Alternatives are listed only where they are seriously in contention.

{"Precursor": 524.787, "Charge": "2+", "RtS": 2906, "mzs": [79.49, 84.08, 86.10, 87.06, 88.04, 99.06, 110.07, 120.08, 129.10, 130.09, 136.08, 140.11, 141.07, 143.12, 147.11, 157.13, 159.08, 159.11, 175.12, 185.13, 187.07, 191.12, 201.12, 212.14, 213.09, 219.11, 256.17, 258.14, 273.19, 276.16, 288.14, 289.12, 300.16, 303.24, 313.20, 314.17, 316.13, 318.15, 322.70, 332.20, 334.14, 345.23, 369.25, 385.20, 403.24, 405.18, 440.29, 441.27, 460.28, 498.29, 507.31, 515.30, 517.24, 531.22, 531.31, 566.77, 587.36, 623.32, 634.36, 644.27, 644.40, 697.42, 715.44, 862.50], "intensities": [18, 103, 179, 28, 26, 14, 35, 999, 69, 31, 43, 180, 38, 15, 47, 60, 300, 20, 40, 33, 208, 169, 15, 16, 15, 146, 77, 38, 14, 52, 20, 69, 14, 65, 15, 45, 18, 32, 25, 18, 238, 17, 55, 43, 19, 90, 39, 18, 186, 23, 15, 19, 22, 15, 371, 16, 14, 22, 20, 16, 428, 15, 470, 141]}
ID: DAFALAK[Propionyl]EK (strong)
Modified residues: propionylation on K7
Matched intensity: 83%
Cleavages seen: 7 of 8
Neutral mass: 1047.559 Da
Fragment assignments:
147.11: y(1)
276.16: y(2)
460.28: y(3)
531.31: y(4)
644.40: y(5)
322.70: y(5)(2+)
715.44: y(6)
862.50: y(7)
187.07: b(2)
334.14: b(3)
405.18: b(4)
129.10: y(1)-H2O
130.09: y(1)-NH3
258.14: y(2)-H2O
697.42: y(6)-H2O
316.13: b(3)-H2O
88.04: a(1)
159.08: a(2)
157.13: internal-AL-CO
185.13: internal-AL
191.12: internal-AF-CO
219.11: internal-AF
256.17: internal-AK[Propionyl]
314.17: internal-K[Propionyl]E
332.20: internal-FAL
369.25: internal-LAK[Propionyl]
403.24: internal-AFAL
440.29: internal-ALAK[Propionyl]
498.29: internal-LAK[Propionyl]E
84.08: K-NH3 immonium
86.10: L/I immonium
120.08: F immonium

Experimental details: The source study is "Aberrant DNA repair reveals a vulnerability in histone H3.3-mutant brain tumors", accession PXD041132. The sample comes from Homo sapiens. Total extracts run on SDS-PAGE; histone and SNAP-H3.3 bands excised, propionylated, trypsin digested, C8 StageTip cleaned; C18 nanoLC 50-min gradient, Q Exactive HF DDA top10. Protease for the digest: trypsin. Spectra were acquired by HCD fragmentation; the instrument was Q Exactive HF.